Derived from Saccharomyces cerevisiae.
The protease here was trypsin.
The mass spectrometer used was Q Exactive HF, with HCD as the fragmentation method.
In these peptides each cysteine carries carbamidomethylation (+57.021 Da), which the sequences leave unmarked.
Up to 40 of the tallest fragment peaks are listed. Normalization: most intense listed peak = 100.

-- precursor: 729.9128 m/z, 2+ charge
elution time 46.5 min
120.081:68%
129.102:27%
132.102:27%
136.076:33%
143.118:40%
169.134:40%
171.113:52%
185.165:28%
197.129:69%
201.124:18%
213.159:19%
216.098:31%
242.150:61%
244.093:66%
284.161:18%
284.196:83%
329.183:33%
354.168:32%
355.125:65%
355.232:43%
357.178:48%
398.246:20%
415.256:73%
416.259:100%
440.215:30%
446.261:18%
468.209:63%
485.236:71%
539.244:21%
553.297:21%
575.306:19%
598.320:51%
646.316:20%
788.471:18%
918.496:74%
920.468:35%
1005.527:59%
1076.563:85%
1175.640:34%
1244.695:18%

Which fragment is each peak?
446.261 -> y4, 575.306 -> y5 +E, 918.496 -> y8 +PFV, 1005.527 -> y9 +S, 1076.563 -> y10 +A, 1175.640 -> y11 +V, 171.113 -> b2 +GI, 284.196 -> b3 +L, 129.102 -> y1-H2O, 143.118 -> a2, 120.081 -> imm(F)

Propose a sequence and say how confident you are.
GILVASPFVELEGK
Probability correct: 99%
Close rivals: nothing close